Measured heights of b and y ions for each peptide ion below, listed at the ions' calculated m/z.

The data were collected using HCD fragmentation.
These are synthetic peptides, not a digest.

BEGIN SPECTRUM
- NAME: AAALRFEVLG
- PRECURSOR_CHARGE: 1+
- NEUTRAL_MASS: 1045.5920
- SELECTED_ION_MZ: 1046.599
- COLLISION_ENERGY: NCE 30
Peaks
214.119 (410) "b3"
327.203 (340) "b4"
483.304 (659) "b5"
720.404 (160) "y6"
759.415 (999) "b7"
858.483 (270) "b8"
971.567 (539) "b9"
END SPECTRUM

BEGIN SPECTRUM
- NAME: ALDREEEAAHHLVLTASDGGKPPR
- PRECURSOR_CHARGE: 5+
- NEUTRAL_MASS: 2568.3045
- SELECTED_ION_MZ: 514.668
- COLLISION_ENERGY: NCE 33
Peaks
175.119 (180) "y1"
185.128 (100) "b2"
249.163 (30) "y4^2"
272.172 (70) "y2"
277.674 (20) "y5^2"
293.153 (10) "b5^2"
306.185 (410) "y6^2"
329.174 (10) "y10^3"
363.698 (110) "y7^2"
369.224 (999) "y3"
407.214 (220) "y8^2"
420.530 (10) "b11^3"
422.196 (20) "b7^2"
442.733 (230) "y9^2"
456.257 (20) "b4"
483.272 (160) "y14^3"
493.257 (400) "y10^2"
497.319 (60) "y4"
528.958 (70) "y15^3"
549.799 (260) "y11^2"
552.637 (10) "y16^3"
554.341 (100) "y5"
561.762 (80) "b10^2"
576.316 (70) "y17^3"
585.299 (50) "b5"
599.333 (160) "y12^2"
611.362 (280) "y6"
615.315 (20) "b17^3"
619.331 (20) "y18^3"
630.292 (370) "b11^2"
655.875 (90) "y13^2"
662.345 (20) "y19^3"
686.834 (280) "b12^2"
705.359 (20) "y20^3"
714.342 (90) "b6"
724.404 (80) "y14^2"
726.389 (160) "y7"
734.370 (10) "b21^3"
736.368 (150) "b13^2"
757.393 (50) "y21^3"
792.910 (50) "b14^2"
813.421 (240) "y8"
843.384 (70) "b7"
884.458 (120) "y9"
914.421 (50) "b8"
985.506 (140) "y10"
1098.590 (50) "y11"
1122.517 (120) "b10"
1197.659 (20) "y12"
END SPECTRUM

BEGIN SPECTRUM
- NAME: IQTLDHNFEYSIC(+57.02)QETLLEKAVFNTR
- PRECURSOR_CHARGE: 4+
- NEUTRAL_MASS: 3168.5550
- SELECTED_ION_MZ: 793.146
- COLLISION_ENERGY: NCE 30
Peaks
175.119 (77) "y1"
242.150 (384) "b2"
343.198 (51) "b3"
390.210 (51) "y3"
418.243 (64) "y7^2"
485.243 (64) "b8^2"
537.278 (218) "y4"
549.764 (64) "b9^2"
570.294 (154) "y14^3"
595.848 (77) "y10^2"
636.346 (230) "y5"
646.372 (77) "y11^2"
707.383 (333) "y6"
708.367 (179) "b6"
710.893 (192) "y12^2"
774.923 (230) "y13^2"
822.410 (64) "b7"
835.478 (320) "y7"
854.938 (999) "y14^2"
911.480 (205) "y15^2"
954.996 (423) "y16^2"
964.521 (371) "y8"
976.811 (243) "y24^3"
1036.528 (218) "y17^2"
1077.605 (307) "y9"
1098.521 (218) "b9"
1232.097 (64) "b20^2"
1291.737 (166) "y11"
1348.617 (77) "b11"
END SPECTRUM

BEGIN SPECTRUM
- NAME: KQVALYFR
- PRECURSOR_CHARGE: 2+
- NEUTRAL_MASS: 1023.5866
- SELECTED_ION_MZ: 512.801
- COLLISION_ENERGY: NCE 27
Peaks
175.119 (70) "y1"
257.161 (130) "b2"
322.187 (60) "y2"
356.229 (160) "b3"
427.266 (50) "b4"
448.753 (40) "y7^2"
485.251 (200) "y3"
540.350 (50) "b5"
598.335 (180) "y4"
669.372 (539) "y5"
703.414 (20) "b6"
768.440 (999) "y6"
850.482 (10) "b7"
896.499 (809) "y7"
END SPECTRUM

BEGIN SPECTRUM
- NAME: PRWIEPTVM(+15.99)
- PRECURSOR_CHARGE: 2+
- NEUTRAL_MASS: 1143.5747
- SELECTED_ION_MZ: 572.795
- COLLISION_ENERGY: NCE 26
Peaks
166.053 (999) "y1"
254.161 (40) "b2"
265.122 (346) "y2"
366.169 (27) "y3"
390.214 (27) "b6^2"
440.240 (13) "b3"
440.737 (107) "b7^2"
463.222 (466) "y4"
490.272 (67) "b8^2"
553.325 (173) "b4"
592.265 (53) "y5"
682.367 (599) "b5"
779.420 (27) "b6"
880.468 (253) "b7"
979.536 (573) "b8"
END SPECTRUM

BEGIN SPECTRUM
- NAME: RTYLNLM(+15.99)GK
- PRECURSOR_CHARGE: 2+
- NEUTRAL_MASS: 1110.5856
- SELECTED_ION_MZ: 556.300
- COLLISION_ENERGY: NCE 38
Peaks
147.113 (220) "y1"
204.134 (509) "y2"
258.156 (30) "b2"
267.655 (30) "b4^2"
324.677 (30) "b5^2"
351.170 (130) "y3"
381.219 (20) "b6^2"
421.219 (190) "b3"
464.254 (30) "y4"
534.303 (270) "b4"
578.297 (20) "y5"
648.346 (999) "b5"
691.381 (30) "y6"
761.430 (430) "b6"
908.466 (50) "b7"
965.487 (20) "b8"
END SPECTRUM

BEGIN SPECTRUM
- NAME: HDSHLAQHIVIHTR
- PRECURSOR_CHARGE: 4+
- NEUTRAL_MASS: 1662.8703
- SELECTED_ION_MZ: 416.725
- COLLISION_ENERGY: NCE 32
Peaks
175.119 (200) "y1"
207.116 (170) "y3^2"
221.107 (100) "b6^3"
239.096 (110) "b4^2"
253.093 (220) "b2"
263.658 (90) "y4^2"
276.167 (200) "y2"
295.638 (130) "b5^2"
309.479 (100) "b8^3"
331.156 (130) "b6^2"
340.125 (90) "b3"
395.186 (260) "b7^2"
413.226 (619) "y3"
438.264 (170) "y7^2"
463.715 (699) "b8^2"
477.184 (390) "b4"
520.257 (150) "b9^2"
526.310 (839) "y4"
537.812 (80) "y9^2"
569.791 (30) "b10^2"
590.268 (80) "b5"
594.354 (20) "y10^2"
625.378 (999) "y5"
661.305 (200) "b6"
738.462 (320) "y6"
789.364 (559) "b7"
875.521 (120) "y7"
926.423 (30) "b8"
END SPECTRUM

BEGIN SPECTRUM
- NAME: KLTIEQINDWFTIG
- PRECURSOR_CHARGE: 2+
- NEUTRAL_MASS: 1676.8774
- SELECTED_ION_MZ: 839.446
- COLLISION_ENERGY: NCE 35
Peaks
189.123 (879) "y2"
242.186 (170) "b2"
290.171 (280) "y3"
343.234 (210) "b3"
413.755 (20) "b7^2"
437.239 (70) "y4"
456.318 (300) "b4"
470.777 (40) "b8^2"
528.290 (200) "b9^2"
585.361 (280) "b5"
621.330 (200) "b10^2"
694.864 (40) "b11^2"
713.419 (300) "b6"
745.388 (100) "b12^2"
826.503 (420) "b7"
940.546 (180) "b8"
965.473 (20) "y8"
1055.573 (999) "b9"
1241.652 (380) "b10"
1388.721 (50) "b11"
END SPECTRUM

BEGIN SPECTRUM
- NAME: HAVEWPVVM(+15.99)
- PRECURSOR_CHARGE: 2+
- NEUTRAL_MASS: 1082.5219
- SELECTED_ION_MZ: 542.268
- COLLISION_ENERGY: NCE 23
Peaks
166.053 (699) "y1"
209.103 (20) "b2"
265.122 (909) "y2"
308.172 (30) "b3"
360.677 (220) "b6^2"
364.190 (20) "y3"
410.211 (140) "b7^2"
437.214 (70) "b4"
459.745 (100) "b8^2"
461.243 (270) "y4"
623.294 (390) "b5"
647.322 (30) "y5"
720.346 (50) "b6"
819.415 (999) "b7"
918.483 (689) "b8"
END SPECTRUM

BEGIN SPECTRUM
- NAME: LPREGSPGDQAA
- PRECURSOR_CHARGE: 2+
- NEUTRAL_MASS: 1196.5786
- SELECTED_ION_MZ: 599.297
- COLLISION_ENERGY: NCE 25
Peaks
161.092 (100) "y2"
289.151 (70) "y3"
367.245 (20) "b3"
455.225 (150) "b9^2"
496.288 (10) "b4"
519.254 (859) "b10^2"
542.755 (130) "y11^2"
553.309 (30) "b5"
554.773 (999) "b11^2"
558.252 (290) "y6"
640.341 (370) "b6"
645.284 (20) "y7"
794.416 (50) "b8"
909.442 (220) "b9"
987.449 (20) "y10"
1037.501 (150) "b10"
1084.502 (10) "y11"
END SPECTRUM